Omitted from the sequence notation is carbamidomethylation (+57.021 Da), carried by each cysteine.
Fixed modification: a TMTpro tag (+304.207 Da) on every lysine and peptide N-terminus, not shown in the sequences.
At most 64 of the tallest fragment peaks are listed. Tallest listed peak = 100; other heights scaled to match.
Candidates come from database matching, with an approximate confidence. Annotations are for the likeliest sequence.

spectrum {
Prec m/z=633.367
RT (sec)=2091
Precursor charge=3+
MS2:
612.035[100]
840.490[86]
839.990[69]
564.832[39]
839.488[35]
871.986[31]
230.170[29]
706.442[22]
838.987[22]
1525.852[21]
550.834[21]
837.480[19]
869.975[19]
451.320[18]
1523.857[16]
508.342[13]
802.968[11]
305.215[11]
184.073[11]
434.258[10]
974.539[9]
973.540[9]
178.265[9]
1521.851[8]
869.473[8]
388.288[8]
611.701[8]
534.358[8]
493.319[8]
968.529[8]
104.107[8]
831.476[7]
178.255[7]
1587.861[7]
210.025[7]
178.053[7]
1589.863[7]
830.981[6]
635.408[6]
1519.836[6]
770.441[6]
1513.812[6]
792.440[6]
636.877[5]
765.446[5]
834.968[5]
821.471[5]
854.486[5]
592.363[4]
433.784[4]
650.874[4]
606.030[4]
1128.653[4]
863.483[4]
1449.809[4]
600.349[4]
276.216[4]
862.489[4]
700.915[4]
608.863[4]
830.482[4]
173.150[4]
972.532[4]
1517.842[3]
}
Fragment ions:
* 305.215 = cleaved tag
* 433.784 = b(2)++
* 434.258 = b(1)
* 451.320 = y(1)
* 534.358 = y(2)-CH4SO
* 564.832 = b(4)++
* 600.349 = b(5)++
* 612.035 = precursor-CH4SO+++
* 635.408 = y(3)-CH4SO
* 650.874 = b(6)++
* 706.442 = y(4)-CH4SO
* 770.441 = y(4)
* 821.471 = y(5)-CH4SO
* 1128.653 = b(4)
Peptide: EKFDATM[+15.9949]K
Match probability: 0.90
Theoretical neutral mass: 1897.0801 Da; Matched intensity: 28%; Cleavages seen: 6 of 7; Source protein: Carnitine O-palmitoyltransferase 2, mitochondrial (Cpt2, P52825); Position in protein: 432-439

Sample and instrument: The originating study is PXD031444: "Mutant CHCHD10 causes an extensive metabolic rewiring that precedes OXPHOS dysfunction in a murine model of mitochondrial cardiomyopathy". The sample material stems from Mus musculus. Conditions of this sample: material: heart. Proteins were cut into peptides with trypsin. Instrument: Orbitrap Fusion Lumos, HCD.